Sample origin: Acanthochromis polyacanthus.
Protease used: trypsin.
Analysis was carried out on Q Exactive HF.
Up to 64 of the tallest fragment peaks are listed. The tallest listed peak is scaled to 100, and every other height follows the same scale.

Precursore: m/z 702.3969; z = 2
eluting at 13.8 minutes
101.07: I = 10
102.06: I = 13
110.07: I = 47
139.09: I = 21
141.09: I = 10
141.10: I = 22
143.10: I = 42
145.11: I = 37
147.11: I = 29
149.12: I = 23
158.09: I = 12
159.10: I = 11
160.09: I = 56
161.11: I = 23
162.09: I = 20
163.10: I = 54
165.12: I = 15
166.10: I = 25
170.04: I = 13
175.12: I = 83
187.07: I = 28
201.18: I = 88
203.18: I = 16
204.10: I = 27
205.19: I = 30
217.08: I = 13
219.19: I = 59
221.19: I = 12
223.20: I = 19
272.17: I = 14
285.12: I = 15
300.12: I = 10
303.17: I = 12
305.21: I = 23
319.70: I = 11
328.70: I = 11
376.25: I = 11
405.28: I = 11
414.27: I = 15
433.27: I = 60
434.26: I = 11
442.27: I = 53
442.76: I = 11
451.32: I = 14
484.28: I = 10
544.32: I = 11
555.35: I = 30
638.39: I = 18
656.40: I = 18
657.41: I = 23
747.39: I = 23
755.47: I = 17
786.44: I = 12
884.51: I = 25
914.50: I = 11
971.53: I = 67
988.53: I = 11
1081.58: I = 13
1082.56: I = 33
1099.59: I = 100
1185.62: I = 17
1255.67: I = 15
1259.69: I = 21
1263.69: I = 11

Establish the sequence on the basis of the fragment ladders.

The precursor appears at m/z 702.3969 with charge 2+; its neutral mass is 1402.779 Da.

We read the y series from the C-terminus, starting from water plus a proton (19.018):
y1 175.12: +156.10 = R
y ion 544.32: +369.20 = residues left unassigned
y ion 657.41: +113.09 = L/I
y ion 786.44: +129.03 = E
y ion 914.50: +128.06 = Q
y ion 971.53: +57.03 = G
MH+ minus the last y ion: 432.26 = Q with the terminal +304.21

The b ladder begins at 1.007 (a proton) and is read from the N-terminus:
b1 433.27: +432.26 = Q with the terminal +304.21
b ion 747.39: +314.12 = a gap consistent with Q + W
b ion 988.53: +241.14 = a gap consistent with L/I + Q
How far from the last b ion to MH+ minus water? 397.25 = residues left unassigned

Between the cleavages of b 988.53 and y 544.32, by the precursor mass: 128.06 = Q
Between the cleavages of b 988.53 and y 175.12, by the precursor mass: 241.14 = a gap consistent with L/I + Q

From these steps alone: (itraq8)-QGQELQ(241.14 Da)R. Any L could be I.

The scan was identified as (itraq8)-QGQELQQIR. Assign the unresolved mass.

QI weighs 241.143, for the gap of 241.14.
Calculated mass 1402.784 Da; observed 1402.779 Da.

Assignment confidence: 99%
Peak labels:
imm. Q	101.07
imm. E	102.06
y1-NH3	158.09
y1	175.12
tag ion	305.21
a1	405.28
b1	433.27
y4	544.32
y5	657.41
b4	747.39
y6	786.44
y7	914.50
y8	971.53
b6	988.53